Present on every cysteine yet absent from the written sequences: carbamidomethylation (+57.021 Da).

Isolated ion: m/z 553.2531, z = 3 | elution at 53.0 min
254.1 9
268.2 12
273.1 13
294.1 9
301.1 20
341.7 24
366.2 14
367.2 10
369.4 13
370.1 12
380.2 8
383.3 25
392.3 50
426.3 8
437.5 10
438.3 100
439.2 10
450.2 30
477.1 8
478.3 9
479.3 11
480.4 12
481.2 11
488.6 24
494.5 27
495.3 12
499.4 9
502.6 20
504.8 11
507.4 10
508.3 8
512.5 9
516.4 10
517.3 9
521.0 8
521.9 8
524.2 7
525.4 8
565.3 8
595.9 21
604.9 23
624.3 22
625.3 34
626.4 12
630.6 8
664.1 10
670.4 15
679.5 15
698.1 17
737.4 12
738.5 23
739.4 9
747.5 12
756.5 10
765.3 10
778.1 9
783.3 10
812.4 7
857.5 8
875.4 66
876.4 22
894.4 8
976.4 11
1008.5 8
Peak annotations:
- b4++, 268.2
- a2+, 273.1
- b2+, 301.1
- b5++, 341.7
- b6++, 392.3
- y8++, 438.3
- y4+, 450.2
- y9++ or b8-H2O++, 488.6
- y5+, 565.3
- b10++, 604.9
- y6+, 664.1
- b11++ or y12-H2O++, 670.4
- y12++, 679.5
- b13++, 756.5
- b6-H2O+, 765.3
- b6+, 783.3
- y8-H2O+, 857.5
- y8+, 875.4
- y8+ 13C, 876.4
- y9+, 976.4
Candidate: HYPHFTPNVDMGDK
Estimated probability: 0.99
Elemental formula: C74H104N20O22S
Calculated monoisotopic mass: 1656.7355 Da
Mass error: +1.2 ppm
Bonds covered: 8 of 13
Source protein: Large ribosomal subunit protein uL13 (rplM, Q5ZZN5)
Position in protein: 41-54
Taxon: Mesomycoplasma hyopneumoniae
Neutral mass: 1656.737 Da
Order not shown by the fragments: H1-Y2, P3-H4, P7-N8, M11-D13

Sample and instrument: Species in the dataset: Mesomycoplasma hyopneumoniae 232 and Mycoplasma feriruminatoris. Recorded for this sample: strain: 232; material: cells; medium: Hayflick medium without glucose with 0.5% sodium pyruvate; time: 48 h growth. The proteins were cleaved with trypsin. Spectra were acquired by CID fragmentation; the instrument was LTQ Orbitrap Velos. Fragment m/z values are accurate only to about 0.5.